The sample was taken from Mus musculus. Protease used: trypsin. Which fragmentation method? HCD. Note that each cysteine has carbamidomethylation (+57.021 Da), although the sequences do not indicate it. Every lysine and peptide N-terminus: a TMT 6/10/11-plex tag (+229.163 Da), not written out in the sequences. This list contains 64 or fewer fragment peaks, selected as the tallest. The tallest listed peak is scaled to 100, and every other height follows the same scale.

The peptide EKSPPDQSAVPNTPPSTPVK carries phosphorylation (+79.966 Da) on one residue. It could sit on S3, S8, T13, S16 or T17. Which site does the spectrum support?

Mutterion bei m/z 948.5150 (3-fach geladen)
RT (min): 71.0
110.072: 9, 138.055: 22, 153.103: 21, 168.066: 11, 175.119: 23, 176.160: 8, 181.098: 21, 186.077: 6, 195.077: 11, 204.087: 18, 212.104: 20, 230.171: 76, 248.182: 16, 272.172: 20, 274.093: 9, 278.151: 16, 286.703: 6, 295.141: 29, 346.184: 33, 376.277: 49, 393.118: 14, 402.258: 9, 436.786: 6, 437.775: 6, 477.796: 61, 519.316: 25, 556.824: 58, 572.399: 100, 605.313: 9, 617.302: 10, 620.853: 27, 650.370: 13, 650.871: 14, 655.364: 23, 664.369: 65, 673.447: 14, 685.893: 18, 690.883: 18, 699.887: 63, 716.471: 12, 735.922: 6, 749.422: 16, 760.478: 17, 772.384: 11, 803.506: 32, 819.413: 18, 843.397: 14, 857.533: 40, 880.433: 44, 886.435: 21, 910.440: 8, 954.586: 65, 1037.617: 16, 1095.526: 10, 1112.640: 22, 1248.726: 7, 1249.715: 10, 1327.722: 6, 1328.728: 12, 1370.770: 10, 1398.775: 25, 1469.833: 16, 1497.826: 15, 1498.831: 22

T13 fits y7++ at 477.796, y6 at 857.533 and y7 at 954.586; the alternative, S16, fails to. The evidence from y7++ at 477.796, y6 at 857.533 and y7 at 954.586 fits T13 and not T17. A modification at T13 accounts for b8++ at 664.369, b9++ at 699.887 and b9 at 1398.775, whereas one at S8 does not. T13 carries the modification: EKSPPDQSAVPNT(ph)PPSTPVK.

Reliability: 99%
Fragment ions: 212.104 is int. PN, 230.171 is tag ion, 286.703 is y3++, 376.277 is y1, 393.118 is int. PNT(ph), 402.258 is b3++, 477.796 is y7++, 519.316 is y8-H3PO4++, 556.824 is b6++, 572.399 is y3, 620.853 is b7++, 655.364 is b8-H2O++, 664.369 is b8++, 673.447 is y4, 690.883 is b9-H2O++, 699.887 is b9++, 716.471 is b2, 749.422 is b10++, 760.478 is y5, 803.506 is b3, 857.533 is y6, 954.586 is y7, 1037.617 is y8-H3PO4, 1112.640 is b6, 1248.726 is y10-H3PO4, 1327.722 is b8, 1370.770 is a9, 1398.775 is b9, 1469.833 is a10, 1497.826 is b10, 1498.831 is b10 13C